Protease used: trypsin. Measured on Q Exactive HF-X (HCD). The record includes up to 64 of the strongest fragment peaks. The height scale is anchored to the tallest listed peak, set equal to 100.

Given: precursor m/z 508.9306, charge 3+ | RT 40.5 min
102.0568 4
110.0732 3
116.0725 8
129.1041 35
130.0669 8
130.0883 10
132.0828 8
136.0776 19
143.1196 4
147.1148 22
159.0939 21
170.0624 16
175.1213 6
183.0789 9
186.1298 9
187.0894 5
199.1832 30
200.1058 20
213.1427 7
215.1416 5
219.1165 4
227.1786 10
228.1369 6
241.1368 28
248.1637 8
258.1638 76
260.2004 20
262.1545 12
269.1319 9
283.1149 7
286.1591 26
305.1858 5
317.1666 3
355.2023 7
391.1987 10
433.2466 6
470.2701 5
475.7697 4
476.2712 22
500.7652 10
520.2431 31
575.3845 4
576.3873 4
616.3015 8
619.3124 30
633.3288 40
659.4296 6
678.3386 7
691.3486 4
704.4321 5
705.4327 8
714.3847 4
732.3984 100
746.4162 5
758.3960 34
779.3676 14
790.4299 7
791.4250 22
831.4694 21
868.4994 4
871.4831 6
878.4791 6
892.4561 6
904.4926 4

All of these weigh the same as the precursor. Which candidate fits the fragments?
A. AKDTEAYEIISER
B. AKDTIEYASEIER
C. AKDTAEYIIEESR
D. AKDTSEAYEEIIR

It is C, AKDTAEYIIEESR.

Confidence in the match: firm
Peak assignments: y5+ (633.33), y4+ (520.24), immonium Y (136.08), b7+ (779.37), y2+ (262.15), y3+ (391.20), b6+ (616.30), y1+ (175.12), b8+ (892.46), y6+ (746.42), immonium E (102.06), y5++ (317.17)
Looks chimeric with: WVLGEQSAK (2+, m/z 509.28): y1+ (147.11), b2+ (286.16), y3+ (305.19), y4+ (433.25), y6+ (619.31), y7+ (732.40), y8+ (831.47)